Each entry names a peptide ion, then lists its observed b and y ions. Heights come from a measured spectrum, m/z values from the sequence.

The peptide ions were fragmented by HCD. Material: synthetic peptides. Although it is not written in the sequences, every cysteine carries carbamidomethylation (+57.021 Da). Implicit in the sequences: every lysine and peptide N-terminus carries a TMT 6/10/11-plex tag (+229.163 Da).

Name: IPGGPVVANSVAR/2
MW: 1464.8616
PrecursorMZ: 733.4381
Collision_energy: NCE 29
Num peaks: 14
175.119 3 y1
343.254 60 b1
554.350 2 b4
562.315 8 y12²⁺
617.337 3 y6
716.405 2 y7
750.471 2 b6
849.540 2 b7
912.526 3 y9
920.577 1 b8
969.548 2 y10
1026.569 4 y11
1123.622 100 y12
1291.757 2 b12

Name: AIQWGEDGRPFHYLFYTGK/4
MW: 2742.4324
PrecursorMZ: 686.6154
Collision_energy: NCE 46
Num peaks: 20
301.207 82 b1
376.276 58 y1
414.291 71 b2
433.297 100 y2
534.345 96 y3
542.350 95 b3
621.825 36 b9²⁺
670.351 13 b10²⁺
697.408 48 y4
728.429 17 b4
743.886 71 b11²⁺
785.451 11 b5
812.415 36 b12²⁺
844.477 27 y5
893.947 5 b13²⁺
914.493 10 b6
915.480 5 y13²⁺
957.561 9 y6
1029.520 30 b7
1086.542 6 b8

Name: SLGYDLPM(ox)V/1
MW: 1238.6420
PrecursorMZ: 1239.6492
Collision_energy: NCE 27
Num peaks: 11
317.202 3 b1
362.174 14 y3
430.286 8 b2
475.258 2 y4
487.308 5 b3
650.371 10 b4
765.398 86 b5
878.482 100 b6
923.454 2 y8
975.535 4 b7
1122.570 5 b8

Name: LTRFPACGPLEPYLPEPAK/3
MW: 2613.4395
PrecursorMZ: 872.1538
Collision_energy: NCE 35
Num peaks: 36
272.686 15 y3²⁺
300.705 2 b3²⁺
343.254 4 b1
376.276 23 y1
385.734 5 y5²⁺
442.276 3 y6²⁺
444.302 2 b2
447.313 8 y2
458.284 1 b6²⁺
538.300 3 b7²⁺
544.366 100 y3
566.810 10 b8²⁺
572.334 1 y8²⁺
600.403 3 b3
615.337 14 b9²⁺
671.879 23 b10²⁺
673.408 10 y4
736.400 79 b11²⁺
747.471 3 b4
770.461 100 y5
784.926 26 b12²⁺
866.458 36 b13²⁺
883.545 10 y6
915.561 2 b6
923.000 11 b14²⁺
1036.048 2 b16²⁺
1046.608 4 y7
1075.592 2 b7
1132.614 6 b8
1143.661 15 y8
1229.666 6 b9
1272.704 1 y9
1342.750 5 b10
1471.793 19 b11
1731.909 2 b13
1844.993 3 b14

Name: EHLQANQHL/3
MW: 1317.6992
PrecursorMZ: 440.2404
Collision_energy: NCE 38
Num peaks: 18
132.102 2 y1
248.639 19 b2²⁺
269.161 28 y2
305.182 6 b3²⁺
359.213 62 b1
369.211 36 b4²⁺
397.219 2 y3
404.729 15 b5²⁺
461.751 17 b6²⁺
496.272 100 b2
511.262 3 y4
525.780 3 b7²⁺
582.299 6 y5
609.356 25 b3
710.358 1 y6
737.414 5 b4
808.451 3 b5
922.494 5 b6

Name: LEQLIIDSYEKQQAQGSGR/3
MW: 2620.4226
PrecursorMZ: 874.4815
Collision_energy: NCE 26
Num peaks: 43
175.119 15 y1
232.140 5 y2
319.172 4 y3
343.254 34 b1
376.194 16 y4
472.297 38 b2
504.252 8 y5
575.290 15 y6
594.836 26 y9²⁺
600.355 43 b3
659.357 6 y10²⁺
703.348 13 y7
713.440 55 b4
740.889 5 y11²⁺
784.405 100 y12²⁺
826.524 46 b5
831.407 14 y8
841.918 11 y13²⁺
896.019 13 b11²⁺
898.460 12 y14²⁺
939.608 15 b6
955.003 17 y15²⁺
960.048 11 b12²⁺
1011.544 14 y16²⁺
1024.077 14 b13²⁺
1054.635 48 b7
1059.596 10 b14²⁺
1075.574 13 y17²⁺
1123.625 9 b15²⁺
1140.095 17 y18²⁺
1141.667 6 b8
1152.136 2 b16²⁺
1188.665 12 y9
1195.652 3 b17²⁺
1224.163 21 b18²⁺
1304.730 2 b9
1317.707 7 y10
1433.773 7 b10
1480.771 3 y11
1567.803 8 y12
1682.830 9 y13
1795.914 7 y14
1908.998 3 y15

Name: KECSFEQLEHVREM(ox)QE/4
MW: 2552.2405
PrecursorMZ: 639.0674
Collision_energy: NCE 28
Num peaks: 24
148.060 21 y1
276.119 7 y2
294.218 3 b1²⁺
358.739 10 b2²⁺
472.716 34 y7²⁺
482.270 14 b4²⁺
537.238 7 y8²⁺
555.805 34 b5²⁺
582.968 62 b10³⁺
593.780 7 y9²⁺
615.990 14 b11³⁺
620.326 72 b6²⁺
657.809 7 y10²⁺
668.024 14 b12³⁺
684.355 100 b7²⁺
708.298 21 y5
711.038 14 b13³⁺
740.897 34 b8²⁺
760.050 21 b14³⁺
802.736 14 b15³⁺
805.418 48 b9²⁺
807.367 21 y6
944.425 17 y7
1073.468 10 y8

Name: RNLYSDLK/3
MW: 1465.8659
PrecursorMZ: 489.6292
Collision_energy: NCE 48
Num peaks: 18
193.639 44 b1²⁺
250.661 62 b2²⁺
307.203 14 b3²⁺
376.276 100 y1
386.271 19 b1
388.734 11 b4²⁺
432.250 10 b5²⁺
484.287 30 y6²⁺
489.360 73 y2
489.764 67 b6²⁺
500.314 11 b2
604.387 16 y3
613.398 6 b3
691.419 22 y4
776.462 3 b4
854.482 5 y5
863.494 2 b5
978.521 17 b6

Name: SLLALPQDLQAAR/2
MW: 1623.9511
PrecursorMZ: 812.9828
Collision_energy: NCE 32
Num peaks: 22
175.119 21 y1
246.156 3 y2
317.202 37 b1
430.286 45 b2
445.252 4 y4
449.741 2 y8²⁺
543.370 56 b3
558.336 79 y5
614.407 84 b4
673.363 4 y6
727.492 100 b5
801.421 2 y7
898.474 78 y8
952.603 2 b7
1011.558 20 y9
1067.630 20 b8
1082.595 28 y10
1180.714 3 b9
1195.679 17 y11
1308.763 12 y12
1379.810 2 b11
1450.847 3 b12

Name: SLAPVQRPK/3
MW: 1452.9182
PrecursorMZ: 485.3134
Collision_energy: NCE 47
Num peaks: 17
237.168 4 y2²⁺
317.202 36 b1
376.276 24 y1
379.248 1 y4²⁺
430.286 50 b2
473.328 78 y2
477.308 10 y6²⁺
491.306 2 b7²⁺
501.323 100 b3
512.827 4 y7²⁺
569.369 2 y8²⁺
598.376 6 b4
697.445 8 b5
757.488 1 y4
825.503 2 b6
953.609 9 y6
1024.646 3 y7

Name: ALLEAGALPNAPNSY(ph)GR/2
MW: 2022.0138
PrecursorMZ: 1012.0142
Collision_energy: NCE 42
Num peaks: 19
175.119 14 y1
232.140 7 y2
301.207 100 b1
414.291 80 b2
475.170 5 y3
527.375 34 b3
562.202 6 y4
656.418 36 b4
727.455 14 b5
773.298 14 y6
784.477 30 b6
844.335 7 y7
855.514 25 b7
968.598 9 b8
1055.431 13 y9
1168.515 1 y10
1239.552 1 y11
1296.573 2 y12
1367.610 3 y13

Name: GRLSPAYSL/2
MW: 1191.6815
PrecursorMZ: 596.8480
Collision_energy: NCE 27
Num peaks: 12
132.102 7 y1
219.134 44 y2
322.208 6 b4²⁺
382.197 6 y3
406.253 11 b6²⁺
487.785 75 b7²⁺
531.301 100 b8²⁺
550.287 17 y5
637.319 8 y6
643.409 8 b4
811.499 11 b6
974.562 20 b7